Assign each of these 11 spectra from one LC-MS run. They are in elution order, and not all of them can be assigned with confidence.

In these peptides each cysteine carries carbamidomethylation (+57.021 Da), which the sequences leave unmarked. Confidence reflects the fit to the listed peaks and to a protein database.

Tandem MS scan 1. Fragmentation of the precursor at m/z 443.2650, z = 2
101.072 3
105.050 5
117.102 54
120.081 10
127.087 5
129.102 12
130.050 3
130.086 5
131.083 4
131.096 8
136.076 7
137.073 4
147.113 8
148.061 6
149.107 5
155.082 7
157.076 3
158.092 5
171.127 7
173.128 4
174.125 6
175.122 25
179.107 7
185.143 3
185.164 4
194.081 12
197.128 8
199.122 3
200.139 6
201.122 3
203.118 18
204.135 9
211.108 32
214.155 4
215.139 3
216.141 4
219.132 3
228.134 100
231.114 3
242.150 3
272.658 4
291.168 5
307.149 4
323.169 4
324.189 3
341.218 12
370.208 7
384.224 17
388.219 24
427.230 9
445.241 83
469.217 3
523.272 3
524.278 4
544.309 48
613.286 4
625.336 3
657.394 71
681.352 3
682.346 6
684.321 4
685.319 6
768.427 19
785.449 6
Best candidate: VQIVGPSGK isolated at M+1
Confidence: 0.99
Backbone bonds with an ion: 8 of 8; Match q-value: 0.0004; Protein: Ferredoxin--NADP reductase, chloroplastic (LOC112272760, A0A2K1IXW5); Location: 218-226; Precursor neutral mass: 884.515 Da (M+1 peak)
Peaks accounted for: 228.134 b(2), 445.241 y(5), 657.394 y(7), 544.309 y(6), 211.108 b(2)-NH3, 388.219 y(4), 768.427 y(8)-NH3, 384.224 y(8)-H2O^2, 341.218 b(3), 129.102 y(1)-H2O, 204.135 y(2), 427.230 y(5)-H2O, 147.113 y(1), 370.208 y(4)-H2O, 155.082 int(GP), 200.139 a(2), 785.449 y(8), 291.168 y(3), 127.087 int(GP-CO), 130.086 y(1)-NH3, 214.155 int(QI-CO), 272.658 y(6)^2, 324.189 b(3)-NH3, 242.150 int(QI), 101.072 Q immonium

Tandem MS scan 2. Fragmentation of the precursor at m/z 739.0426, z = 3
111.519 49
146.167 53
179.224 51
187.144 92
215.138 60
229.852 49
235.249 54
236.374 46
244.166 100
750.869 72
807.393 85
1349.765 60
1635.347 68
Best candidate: ITQSGQVAGIESHVPSYSEPK isolated at M+1
Confidence: 0.60
Precursor neutral mass: 2214.106 Da (M+1 peak)
Peaks accounted for: 244.166 y(2), 187.144 a(2), 807.393 y(7), 750.869 y(14)^2, 215.138 b(2)

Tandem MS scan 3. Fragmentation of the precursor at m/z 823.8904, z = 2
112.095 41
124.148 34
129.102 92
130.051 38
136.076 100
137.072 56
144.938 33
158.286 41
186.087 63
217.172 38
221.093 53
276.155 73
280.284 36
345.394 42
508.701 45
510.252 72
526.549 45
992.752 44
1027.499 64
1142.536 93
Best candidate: YGANVDGYSPIYAKE
Confidence: 0.90
Backbone bonds with an ion: 5 of 14; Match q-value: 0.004; Protein: Photosystem II 10 kDa polypeptide, chloroplastic (LOC112278450, A9S7M9); Location: 91-105; Precursor neutral mass: 1645.766 Da; Peptide ends: one end was not made by the enzyme
Peaks accounted for: 136.076 Y immonium, 1142.536 y(10), 276.155 y(2), 510.252 y(4), 1027.499 y(9), 186.087 int(AN), 221.093 b(2), 130.051 y(1)-H2O

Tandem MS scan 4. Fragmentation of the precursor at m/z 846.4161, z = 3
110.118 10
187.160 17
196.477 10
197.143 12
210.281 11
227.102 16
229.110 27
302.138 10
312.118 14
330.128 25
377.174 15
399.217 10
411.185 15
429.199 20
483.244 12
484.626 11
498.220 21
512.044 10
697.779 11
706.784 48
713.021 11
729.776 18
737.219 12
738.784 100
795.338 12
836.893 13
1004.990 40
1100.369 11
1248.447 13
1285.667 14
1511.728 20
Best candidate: EAEVVPEAAEPEAPEAAVDEEVKK isolated at M+1
Confidence: 0.60
Precursor neutral mass: 2536.226 Da (M+1 peak)
Peaks accounted for: 1004.990 y(19)^2, 330.128 b(3), 498.220 int(PEAAE), 429.199 b(4), 411.185 b(4)-H2O, 312.118 b(3)-H2O, 1285.667 y(12), 302.138 a(3)

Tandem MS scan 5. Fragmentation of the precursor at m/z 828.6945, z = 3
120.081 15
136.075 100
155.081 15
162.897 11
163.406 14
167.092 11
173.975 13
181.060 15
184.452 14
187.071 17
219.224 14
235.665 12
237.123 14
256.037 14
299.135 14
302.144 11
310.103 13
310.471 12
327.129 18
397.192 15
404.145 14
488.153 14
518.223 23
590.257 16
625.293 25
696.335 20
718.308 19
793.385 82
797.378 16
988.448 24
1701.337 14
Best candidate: GEYSAPGFTDAEYTSNPAGGSYNK isolated at M+1
Confidence: 0.60
Precursor neutral mass: 2483.062 Da (M+1 peak)
Peaks accounted for: 136.075 Y immonium, 793.385 y(8), 625.293 y(6), 988.448 y(19)^2, 518.223 int(PGFTD), 696.335 y(7), 187.071 b(2), 120.081 F immonium, 397.192 y(8)^2, 155.081 int(PG), 299.135 int(SNP)

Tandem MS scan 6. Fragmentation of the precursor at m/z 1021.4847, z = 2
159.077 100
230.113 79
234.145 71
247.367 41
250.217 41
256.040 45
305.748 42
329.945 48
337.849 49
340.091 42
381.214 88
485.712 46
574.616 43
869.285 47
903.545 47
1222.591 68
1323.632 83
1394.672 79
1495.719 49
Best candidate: SAASTETATNEENILEFSK
Confidence: 0.90
Backbone bonds with an ion: 8 of 18; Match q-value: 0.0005; Protein: Lactoylglutathione lyase (LOC112282214, A0A2K1KI99); Location: 69-87; Precursor neutral mass: 2040.955 Da; Peptide ends: one end was not made by the enzyme
Peaks accounted for: 159.077 b(2), 381.214 y(3), 1323.632 y(11), 230.113 b(3), 1394.672 y(12), 234.145 y(2), 1222.591 y(10), 1495.719 y(13)

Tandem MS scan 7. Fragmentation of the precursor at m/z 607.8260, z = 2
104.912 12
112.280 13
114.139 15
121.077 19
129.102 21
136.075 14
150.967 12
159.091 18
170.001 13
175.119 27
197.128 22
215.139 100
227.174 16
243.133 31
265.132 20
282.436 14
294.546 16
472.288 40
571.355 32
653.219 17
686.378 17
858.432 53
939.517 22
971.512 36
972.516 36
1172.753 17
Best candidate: EILGDDVPSLR isolated at M+1
Confidence: 0.99
Backbone bonds with an ion: 6 of 10; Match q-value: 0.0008; Protein: Arf-GAP domain-containing protein (LOC112278730, A0A7I4D7G1); Location: 295-305; Precursor neutral mass: 1213.637 Da (M+1 peak)
Peaks accounted for: 215.139 a(2), 858.432 y(8), 472.288 y(4), 972.516 y(9) iso1, 971.512 y(9), 571.355 y(5), 243.133 b(2), 175.119 y(1), 197.128 int(VP), 686.378 y(6), 227.174 int(IL)

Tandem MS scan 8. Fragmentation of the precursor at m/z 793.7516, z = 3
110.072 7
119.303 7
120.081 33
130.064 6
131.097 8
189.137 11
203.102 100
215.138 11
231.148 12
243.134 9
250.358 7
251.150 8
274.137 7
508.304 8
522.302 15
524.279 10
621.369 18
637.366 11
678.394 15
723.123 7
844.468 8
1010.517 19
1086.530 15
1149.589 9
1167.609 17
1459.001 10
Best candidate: HISALVGPSFSAPGAGIQISSGAAPS
Confidence: 0.90
Backbone bonds with an ion: 7 of 25; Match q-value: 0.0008; Protein: Translation elongation factor EF1B beta/delta subunit guanine nucleotide exchange domain-containing protein (LOC112287604, A9T0G3); Location: 58-83; Precursor neutral mass: 2378.233 Da; Peptide ends: one end was not made by the enzyme
Peaks accounted for: 203.102 y(2), 120.081 F immonium, 621.369 b(6), 1167.609 b(12), 678.394 b(7), 522.302 b(5), 524.279 int(PGAGIQ), 1149.589 b(12)-H2O, 844.468 b(9)-H2O, 251.150 b(2), 110.072 H immonium, 274.137 y(3)

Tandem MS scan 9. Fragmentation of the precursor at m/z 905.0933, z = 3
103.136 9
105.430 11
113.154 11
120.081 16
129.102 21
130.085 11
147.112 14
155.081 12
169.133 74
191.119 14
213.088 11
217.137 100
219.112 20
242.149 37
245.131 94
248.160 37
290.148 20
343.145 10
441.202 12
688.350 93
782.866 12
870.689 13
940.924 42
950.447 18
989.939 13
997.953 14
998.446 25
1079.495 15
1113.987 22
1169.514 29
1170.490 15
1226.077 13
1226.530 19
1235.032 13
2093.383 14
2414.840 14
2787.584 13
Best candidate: LMIQTMNPADENKFEFDPLDDTK isolated at M+1
Confidence: 0.90
Backbone bonds with an ion: 9 of 22; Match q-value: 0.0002; Protein: Catalase (LOC112275088, A9U1M6); Location: 269-291; Precursor neutral mass: 2712.258 Da (M+1 peak)
Peaks accounted for: 217.137 a(2), 245.131 b(2), 688.350 y(6), 940.924 y(16)^2, 242.149 int(IQ), 248.160 y(2), 1169.514 y(20)-NH3^2, 998.446 y(17)^2 iso1, 1113.987 y(19)^2, 129.102 y(1)-H2O, 950.447 y(8), 120.081 F immonium, 1079.495 y(9), 147.112 y(1), 997.953 y(17)^2, 130.085 y(1)-NH3, 213.088 int(DP), 343.145 int(MNP)

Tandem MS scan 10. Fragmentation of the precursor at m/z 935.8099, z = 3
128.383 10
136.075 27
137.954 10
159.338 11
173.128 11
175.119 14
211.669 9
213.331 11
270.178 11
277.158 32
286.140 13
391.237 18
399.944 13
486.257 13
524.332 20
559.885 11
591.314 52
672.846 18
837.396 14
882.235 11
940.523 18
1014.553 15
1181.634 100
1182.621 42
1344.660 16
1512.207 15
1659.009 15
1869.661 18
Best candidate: VTDGLYEGIAIGGDVYPGSTLSDHVLR isolated at M+1
Confidence: 0.60
Precursor neutral mass: 2804.408 Da (M+1 peak)
Peaks accounted for: 1181.634 y(11), 591.314 y(11)^2, 277.158 int(LY), 136.075 Y immonium, 524.332 y(4), 940.523 y(8), 672.846 y(12)^2, 1344.660 y(26)-NH3^2, 175.119 y(1), 286.140 int(DGL), 486.257 b(5), 173.128 a(2)

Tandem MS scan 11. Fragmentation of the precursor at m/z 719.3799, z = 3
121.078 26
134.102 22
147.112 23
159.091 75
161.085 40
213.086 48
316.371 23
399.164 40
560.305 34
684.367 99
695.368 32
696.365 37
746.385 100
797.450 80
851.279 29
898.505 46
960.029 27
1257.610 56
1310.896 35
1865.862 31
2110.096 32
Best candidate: RDEVIALTPDWIWGEVQK isolated at M+1
Confidence: 0.90
Backbone bonds with an ion: 6 of 17; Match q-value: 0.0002; Protein: Protein DETOXIFICATION (LOC112278793, A9T8F7); Location: 40-57; Precursor neutral mass: 2155.118 Da (M+1 peak)
Peaks accounted for: 746.385 y(6), 684.367 b(6), 797.450 b(7), 159.091 W immonium, 1257.610 y(10), 213.086 int(PD), 898.505 b(8), 399.164 int(PDW), 696.365 b(12)-H2O^2, 560.305 y(5), 147.112 y(1)

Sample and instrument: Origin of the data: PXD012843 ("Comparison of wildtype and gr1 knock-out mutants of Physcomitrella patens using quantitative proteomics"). organism=Physcomitrium patens. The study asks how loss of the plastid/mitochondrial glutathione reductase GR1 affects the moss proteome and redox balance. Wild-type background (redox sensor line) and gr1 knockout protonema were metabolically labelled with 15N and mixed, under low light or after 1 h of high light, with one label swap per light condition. Digestion of the proteins employed trypsin. Mass spectrometer Q Exactive, fragmentation HCD.